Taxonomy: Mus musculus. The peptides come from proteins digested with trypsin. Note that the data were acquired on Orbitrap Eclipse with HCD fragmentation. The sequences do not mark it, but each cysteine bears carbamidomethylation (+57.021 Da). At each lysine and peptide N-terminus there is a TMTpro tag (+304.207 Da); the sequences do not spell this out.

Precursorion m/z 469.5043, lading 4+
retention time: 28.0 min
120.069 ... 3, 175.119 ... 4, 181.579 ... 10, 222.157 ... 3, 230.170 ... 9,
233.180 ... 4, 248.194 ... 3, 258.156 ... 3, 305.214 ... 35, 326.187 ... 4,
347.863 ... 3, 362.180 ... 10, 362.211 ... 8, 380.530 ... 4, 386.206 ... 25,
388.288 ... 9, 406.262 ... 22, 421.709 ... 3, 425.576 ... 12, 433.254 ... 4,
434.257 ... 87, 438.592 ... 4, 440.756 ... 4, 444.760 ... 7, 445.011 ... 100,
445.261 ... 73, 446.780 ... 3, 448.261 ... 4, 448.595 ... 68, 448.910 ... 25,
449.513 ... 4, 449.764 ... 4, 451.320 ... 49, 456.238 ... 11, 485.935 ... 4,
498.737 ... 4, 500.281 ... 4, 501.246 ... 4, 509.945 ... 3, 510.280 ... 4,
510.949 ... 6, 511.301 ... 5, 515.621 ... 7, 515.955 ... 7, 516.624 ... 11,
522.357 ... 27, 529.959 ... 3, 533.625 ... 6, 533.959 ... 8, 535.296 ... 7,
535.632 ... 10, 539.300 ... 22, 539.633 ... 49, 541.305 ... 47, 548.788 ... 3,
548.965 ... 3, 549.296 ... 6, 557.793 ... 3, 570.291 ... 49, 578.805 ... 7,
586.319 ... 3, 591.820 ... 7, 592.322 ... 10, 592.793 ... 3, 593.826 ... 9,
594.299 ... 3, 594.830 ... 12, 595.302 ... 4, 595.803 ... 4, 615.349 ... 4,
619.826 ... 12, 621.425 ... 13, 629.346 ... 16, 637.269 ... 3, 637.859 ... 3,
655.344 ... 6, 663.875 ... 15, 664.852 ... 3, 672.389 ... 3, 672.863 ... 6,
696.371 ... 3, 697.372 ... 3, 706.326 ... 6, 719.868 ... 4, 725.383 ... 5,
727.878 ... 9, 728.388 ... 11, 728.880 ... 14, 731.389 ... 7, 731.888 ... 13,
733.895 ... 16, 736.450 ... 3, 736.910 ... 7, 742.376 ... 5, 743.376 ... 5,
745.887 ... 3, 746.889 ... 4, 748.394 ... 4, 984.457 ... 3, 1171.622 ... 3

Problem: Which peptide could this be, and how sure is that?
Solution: EPS(+79.97)RERDVAK - confident, 99%

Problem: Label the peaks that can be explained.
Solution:
y_1: 451.320
y_2: 522.357
y_3: 621.425
y_4: 736.450
y_5++: 446.780
y_6++: 511.301
b_1: 434.257
y_9-H3PO4++: 672.389
b_7-H3PO4++: 578.805
a_1: 406.262
p-H3PO4++++: 445.011
whole tag: 305.214
p-H3PO4++++ M+1: 445.261

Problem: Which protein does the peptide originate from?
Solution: THO complex subunit 2 (Thoc2, B1AZI6), residues 1362 to 1371.